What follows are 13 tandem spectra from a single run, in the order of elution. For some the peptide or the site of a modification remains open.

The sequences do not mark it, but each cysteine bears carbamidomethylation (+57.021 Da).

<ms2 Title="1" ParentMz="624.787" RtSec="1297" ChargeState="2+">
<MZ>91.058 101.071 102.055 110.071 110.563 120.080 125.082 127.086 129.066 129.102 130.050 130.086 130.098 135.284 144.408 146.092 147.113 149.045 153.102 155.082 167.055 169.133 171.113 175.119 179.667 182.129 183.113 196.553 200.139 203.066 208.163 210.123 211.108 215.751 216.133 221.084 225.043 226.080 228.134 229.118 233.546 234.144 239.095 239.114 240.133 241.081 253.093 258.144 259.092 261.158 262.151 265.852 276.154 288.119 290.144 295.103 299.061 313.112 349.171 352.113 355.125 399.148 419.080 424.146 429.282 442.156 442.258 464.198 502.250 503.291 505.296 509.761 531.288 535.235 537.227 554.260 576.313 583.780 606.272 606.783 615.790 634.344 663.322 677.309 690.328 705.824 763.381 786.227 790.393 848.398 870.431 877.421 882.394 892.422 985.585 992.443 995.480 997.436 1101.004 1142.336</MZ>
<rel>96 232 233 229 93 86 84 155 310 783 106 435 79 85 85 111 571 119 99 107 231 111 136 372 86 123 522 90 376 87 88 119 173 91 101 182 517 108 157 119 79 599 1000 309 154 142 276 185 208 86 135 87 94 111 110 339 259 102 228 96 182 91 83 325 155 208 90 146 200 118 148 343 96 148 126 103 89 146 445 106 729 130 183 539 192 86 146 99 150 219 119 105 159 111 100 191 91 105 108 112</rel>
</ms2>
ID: QQDSLAAADDSK
Posterior probability: 99%
Modifications: none
Intensity explained: 29%
Backbone bonds with an ion: 10 of 11
Ion assignments: a(1) (101.07) | y(1)-H2O (129.10) | y(1)-NH3 (130.09) | y(1) (147.11) | y(2)-H2O (216.13) | y(2) (234.14) | b(2)-H2O (239.11) | y(3) (349.17) | b(3)-NH3 (355.13) | b(4)-NH3 (442.16) | y(4) (464.20) | y(5) (535.24) | b(5)-H2O (554.26) | y(6) (606.27) | y(7) (677.31) | y(8) (790.39) | y(9) (877.42) | b(9)-H2O (882.39) | y(10) (992.44)

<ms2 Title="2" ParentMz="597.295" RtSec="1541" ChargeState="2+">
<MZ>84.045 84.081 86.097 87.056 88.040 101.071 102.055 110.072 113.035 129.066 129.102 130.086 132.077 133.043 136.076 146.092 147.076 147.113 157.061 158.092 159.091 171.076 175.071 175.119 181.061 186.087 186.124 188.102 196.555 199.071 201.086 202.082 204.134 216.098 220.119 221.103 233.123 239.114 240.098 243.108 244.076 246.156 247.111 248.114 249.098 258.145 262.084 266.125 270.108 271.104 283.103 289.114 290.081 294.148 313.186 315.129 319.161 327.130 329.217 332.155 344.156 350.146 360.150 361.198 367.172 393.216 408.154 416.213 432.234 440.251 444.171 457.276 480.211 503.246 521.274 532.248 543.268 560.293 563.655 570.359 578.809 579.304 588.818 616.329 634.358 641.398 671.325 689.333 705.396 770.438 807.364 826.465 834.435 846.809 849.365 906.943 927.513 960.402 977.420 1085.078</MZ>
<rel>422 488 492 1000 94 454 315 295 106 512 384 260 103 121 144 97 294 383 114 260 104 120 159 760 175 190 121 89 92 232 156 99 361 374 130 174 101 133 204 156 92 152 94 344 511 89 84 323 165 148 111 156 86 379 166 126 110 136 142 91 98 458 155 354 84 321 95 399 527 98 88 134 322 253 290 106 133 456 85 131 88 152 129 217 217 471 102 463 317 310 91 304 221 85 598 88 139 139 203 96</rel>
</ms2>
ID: SSNAEAIQVM(+15.99)K
Posterior probability: 99%
Modifications: oxidation on M10
Intensity explained: 36%
Backbone bonds with an ion: 9 of 10
Ion assignments: Imm-E-H2O (84.05) | Imm-K-NH3 (84.08) | Imm-L/I (86.10) | Imm-N (87.06) | Imm-Q (101.07) | Imm-E (102.06) | y(1)-H2O (129.10) | y(1)-NH3 (130.09) | a(2) (147.08) | y(1) (147.11) | b(2)-H2O (157.06) | b(2) (175.07) | b(3)-H2O (271.10) | b(3) (289.11) | y(2) (294.15) | y(3)-CH4SO (329.22) | a(4) (332.16) | b(4) (360.15) | y(3) (393.22) | y(4)-CH4SO (457.28) | y(4) (521.27) | y(5)-CH4SO (570.36) | y(5) (634.36) | y(6)-CH4SO (641.40) | y(6) (705.40) | y(7)-CH4SO (770.44) | y(7) (834.44)
Looks chimeric with: TNQCEQAWR, charge 2, m/z 596.76; its peaks: y(1) (175.12) | b(2) (216.10) | b(3) (344.16) | y(2) (361.20) | y(3) (432.23) | y(4) (560.29) | y(5) (689.33) | y(6) (849.37) | y(7) (977.42)

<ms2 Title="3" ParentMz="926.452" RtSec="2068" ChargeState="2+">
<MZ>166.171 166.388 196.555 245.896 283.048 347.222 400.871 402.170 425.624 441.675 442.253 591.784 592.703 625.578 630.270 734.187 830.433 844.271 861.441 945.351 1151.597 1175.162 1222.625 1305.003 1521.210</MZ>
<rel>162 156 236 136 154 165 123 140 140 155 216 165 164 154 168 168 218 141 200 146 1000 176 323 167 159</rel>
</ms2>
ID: TEEAGAAAPGPAPGRGEWK
Posterior probability: 60%
Ion assignments: b(7) (630.27) | y(11) (1151.60) | y(12) (1222.63)

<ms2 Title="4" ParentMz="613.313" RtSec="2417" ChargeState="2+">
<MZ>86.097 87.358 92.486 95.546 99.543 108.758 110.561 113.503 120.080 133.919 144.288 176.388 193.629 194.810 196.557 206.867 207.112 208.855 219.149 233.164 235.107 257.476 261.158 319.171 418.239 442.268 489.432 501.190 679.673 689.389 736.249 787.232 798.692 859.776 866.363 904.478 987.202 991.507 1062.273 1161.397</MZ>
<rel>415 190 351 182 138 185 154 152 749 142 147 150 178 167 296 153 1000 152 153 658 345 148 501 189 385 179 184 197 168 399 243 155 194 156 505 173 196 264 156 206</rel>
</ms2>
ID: SFSSQSAIVGSR
Posterior probability: 90%
Modifications: none
Intensity explained: 37%
Backbone bonds with an ion: 5 of 11
Ion assignments: Imm-L/I (86.10) | Imm-F (120.08) | a(2) (207.11) | b(2) (235.11) | y(3) (319.17) | y(4) (418.24) | y(7) (689.39) | y(9) (904.48) | y(10) (991.51)

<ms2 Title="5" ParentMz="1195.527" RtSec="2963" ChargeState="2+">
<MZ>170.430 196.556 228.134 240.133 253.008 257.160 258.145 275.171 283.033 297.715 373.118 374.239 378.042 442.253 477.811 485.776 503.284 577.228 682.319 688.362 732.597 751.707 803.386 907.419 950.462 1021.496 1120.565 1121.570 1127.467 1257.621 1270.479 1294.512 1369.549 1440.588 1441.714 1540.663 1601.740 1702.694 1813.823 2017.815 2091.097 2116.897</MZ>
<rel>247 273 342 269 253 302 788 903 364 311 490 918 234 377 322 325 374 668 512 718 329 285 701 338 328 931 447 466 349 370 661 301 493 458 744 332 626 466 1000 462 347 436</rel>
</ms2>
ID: VSETCPDCPSHVAFDNAEVQK
Posterior probability: 99%
Modifications: only the fixed ones
Intensity explained: 68%
Backbone bonds with an ion: 12 of 20
Ion assignments: int VQ (228.13) | y(2)-H2O (257.16) | y(2)-NH3 (258.15) | y(2) (275.17) | int CPD (373.12) | y(3) (374.24) | y(4) (503.28) | b(5) (577.23) | y(6) (688.36) | y(7) (803.39) | y(16)^2+ (907.42) | y(8) (950.46) | y(9) (1021.50) | y(10) (1120.57) | y(10) isotope (1121.57) | y(11) (1257.62) | b(11) (1270.48) | b(12) (1369.55) | b(13) (1440.59) | y(13) (1441.71) | y(14) (1601.74) | b(15) (1702.69) | y(16) (1813.82)

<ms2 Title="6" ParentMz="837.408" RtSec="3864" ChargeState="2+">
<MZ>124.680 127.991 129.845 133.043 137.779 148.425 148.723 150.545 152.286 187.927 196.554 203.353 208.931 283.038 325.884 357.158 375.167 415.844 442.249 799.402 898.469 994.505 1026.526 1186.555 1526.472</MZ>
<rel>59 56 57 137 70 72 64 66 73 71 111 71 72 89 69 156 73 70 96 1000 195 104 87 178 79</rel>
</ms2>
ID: ITCLCQVPQDVANR
Posterior probability: 90%
Modifications: only the fixed ones
Intensity explained: 58%
Backbone bonds with an ion: 5 of 13
Ion assignments: Imm-C(cam) (133.04) | b(3)-H2O (357.16) | b(3) (375.17) | y(7) (799.40) | y(8) (898.47) | y(9) (1026.53) | y(10) (1186.56)

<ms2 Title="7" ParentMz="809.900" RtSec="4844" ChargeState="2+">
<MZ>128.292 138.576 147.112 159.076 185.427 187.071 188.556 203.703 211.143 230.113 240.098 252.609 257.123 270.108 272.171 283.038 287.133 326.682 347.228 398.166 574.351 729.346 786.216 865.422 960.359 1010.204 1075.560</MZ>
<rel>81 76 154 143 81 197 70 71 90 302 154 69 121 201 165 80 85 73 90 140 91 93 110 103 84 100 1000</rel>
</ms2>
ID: DATQQPLMCVQSIK
Posterior probability: 90%
Modifications: only the fixed ones
Intensity explained: 65%
Backbone bonds with an ion: 6 of 13
Ion assignments: y(1) (147.11) | a(2) (159.08) | b(2) (187.07) | int PL (211.14) | int TQ (230.11) | int QQ (257.12) | b(3)-H2O (270.11) | y(3) (347.23) | b(4)-H2O (398.17) | y(5) (574.35) | y(7) (865.42) | y(9) (1075.56)

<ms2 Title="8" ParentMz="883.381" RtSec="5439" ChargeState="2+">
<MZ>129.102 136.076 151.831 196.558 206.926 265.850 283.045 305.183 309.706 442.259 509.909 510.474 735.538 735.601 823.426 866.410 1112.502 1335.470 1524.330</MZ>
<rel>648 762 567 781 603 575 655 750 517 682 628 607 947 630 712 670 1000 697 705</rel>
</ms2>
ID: NSGTYMCEAYNAVTGK
Posterior probability: 60%
Ion assignments: y(1)-H2O (129.10) | Imm-Y (136.08) | y(3) (305.18) | y(8) (823.43) | y(10) (1112.50)

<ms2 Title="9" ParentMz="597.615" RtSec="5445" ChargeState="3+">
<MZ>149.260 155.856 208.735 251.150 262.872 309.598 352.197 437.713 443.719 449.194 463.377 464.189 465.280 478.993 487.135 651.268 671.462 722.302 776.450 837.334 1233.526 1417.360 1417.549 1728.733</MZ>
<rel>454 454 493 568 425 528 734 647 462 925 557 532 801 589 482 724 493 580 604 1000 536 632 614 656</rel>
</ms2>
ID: TIHLFENVDAAMCNR
Posterior probability: 90%
Modifications: only the fixed ones
Intensity explained: 33%
Backbone bonds with an ion: 6 of 14
Ion assignments: b(3) (352.20) | y(3) (449.19) | b(4) (465.28) | y(5) (651.27) | y(6) (722.30) | y(7) (837.33)

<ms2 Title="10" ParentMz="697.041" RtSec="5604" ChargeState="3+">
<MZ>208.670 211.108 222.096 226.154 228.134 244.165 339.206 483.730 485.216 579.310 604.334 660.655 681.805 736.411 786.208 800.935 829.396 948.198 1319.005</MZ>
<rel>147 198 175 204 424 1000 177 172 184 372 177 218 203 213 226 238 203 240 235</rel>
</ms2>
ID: VQNFQARPDDILIATYPK
Posterior probability: 60%
Ion assignments: b(2)-NH3 (211.11) | y(2)-H2O (226.15) | b(2) (228.13) | y(2) (244.17) | y(5) (579.31) | y(14)^2+ (800.94)

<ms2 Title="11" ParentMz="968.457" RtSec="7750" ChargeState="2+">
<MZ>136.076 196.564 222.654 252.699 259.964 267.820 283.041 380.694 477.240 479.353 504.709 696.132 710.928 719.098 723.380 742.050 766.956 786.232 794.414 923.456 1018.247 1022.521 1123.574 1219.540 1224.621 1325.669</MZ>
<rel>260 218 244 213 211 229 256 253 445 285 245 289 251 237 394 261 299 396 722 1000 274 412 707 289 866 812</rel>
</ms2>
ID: FAGGDYTTTVEAFVSASGR
Posterior probability: 90%
Modifications: none
Intensity explained: 56%
Backbone bonds with an ion: 8 of 18
Ion assignments: Imm-Y (136.08) | y(5) (477.24) | y(7) (723.38) | y(8) (794.41) | y(9) (923.46) | y(10) (1022.52) | y(11) (1123.57) | y(12) (1224.62) | y(13) (1325.67)

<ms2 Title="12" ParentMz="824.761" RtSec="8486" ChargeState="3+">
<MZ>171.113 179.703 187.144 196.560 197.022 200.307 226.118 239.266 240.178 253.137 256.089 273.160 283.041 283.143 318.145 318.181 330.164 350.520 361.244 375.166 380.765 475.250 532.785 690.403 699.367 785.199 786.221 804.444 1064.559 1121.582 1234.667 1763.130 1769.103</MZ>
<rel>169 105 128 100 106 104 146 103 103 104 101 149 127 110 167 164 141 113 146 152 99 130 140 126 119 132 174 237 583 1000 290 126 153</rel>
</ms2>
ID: VAFYTALTDAGQLGPYNTDITLK
Posterior probability: 90%
Modifications: none
Intensity explained: 59%
Backbone bonds with an ion: 8 of 22
Ion assignments: b(2) (171.11) | int GPY (318.15) | b(3) (318.18) | int LTD (330.16) | y(3) (361.24) | int PYN (375.17) | y(8)-H2O^2+ (475.25) | y(9)^2+ (532.79) | y(6) (690.40) | y(7) (804.44) | y(9) (1064.56) | y(10) (1121.58) | y(11) (1234.67)

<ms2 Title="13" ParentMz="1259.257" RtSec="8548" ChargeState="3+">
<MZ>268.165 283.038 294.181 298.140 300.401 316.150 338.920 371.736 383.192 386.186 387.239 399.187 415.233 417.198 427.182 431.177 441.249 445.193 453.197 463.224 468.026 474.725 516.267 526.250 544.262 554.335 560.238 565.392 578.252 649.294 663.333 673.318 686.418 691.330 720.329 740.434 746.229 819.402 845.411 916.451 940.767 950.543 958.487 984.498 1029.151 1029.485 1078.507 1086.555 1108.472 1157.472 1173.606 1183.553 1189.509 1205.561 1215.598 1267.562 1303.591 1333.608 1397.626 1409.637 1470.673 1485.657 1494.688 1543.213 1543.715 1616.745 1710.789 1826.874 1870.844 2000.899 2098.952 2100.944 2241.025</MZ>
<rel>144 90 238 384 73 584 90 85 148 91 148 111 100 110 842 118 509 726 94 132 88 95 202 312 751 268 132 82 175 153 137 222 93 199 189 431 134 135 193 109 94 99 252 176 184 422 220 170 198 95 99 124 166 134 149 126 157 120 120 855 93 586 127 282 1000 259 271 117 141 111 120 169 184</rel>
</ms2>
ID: DISEVFPGIPDHLDAAVECPKPECDEDSVIFFK
Posterior probability: 99%
Modifications: only the fixed ones
Intensity explained: 70%
Backbone bonds with an ion: 18 of 32
Ion assignments: int PGI (268.17) | y(2) (294.18) | b(3)-H2O (298.14) | b(3) (316.15) | int GIPD (383.19) | int CPK (386.19) | int FPGI (415.23) | a(4) (417.20) | b(4)-H2O (427.18) | int EDSV (431.18) | y(3) (441.25) | b(4) (445.19) | a(5) (516.27) | b(5)-H2O (526.25) | b(5) (544.26) | y(4) (554.34) | int PDHLDA (649.29) | a(6) (663.33) | b(6)-H2O (673.32) | b(6) (691.33) | y(6) (740.43) | int PECDED (746.23) | b(8) (845.41) | b(9) (958.49) | y(8) (984.50) | y(22)^2+ (1303.59) | y(24)^2+ (1409.64) | y(12) (1485.66) | y(26)^2+ (1494.69) | y(27)^2+ (1543.21) | y(27)^2+ isotope (1543.72) | y(28)^2+ (1616.75) | y(14) (1710.79) | y(15) (1870.84) | y(17) (2098.95) | y(19) (2241.03)

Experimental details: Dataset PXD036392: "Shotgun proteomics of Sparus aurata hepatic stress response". The sample under study is from Sparus aurata. Label-free shotgun proteomics of gilthead seabream liver to characterise the hepatic stress response. Three separate trials (overcrowding, repeated net handling with air exposure, and hypoxia) each compared a control group with a challenged group in triplicate tanks, with two fish sampled per tank. The sample: material: liver; trial: net handling; time: 45 days. Peptides were produced with trypsin as the protease. The peptides were measured on Q Exactive.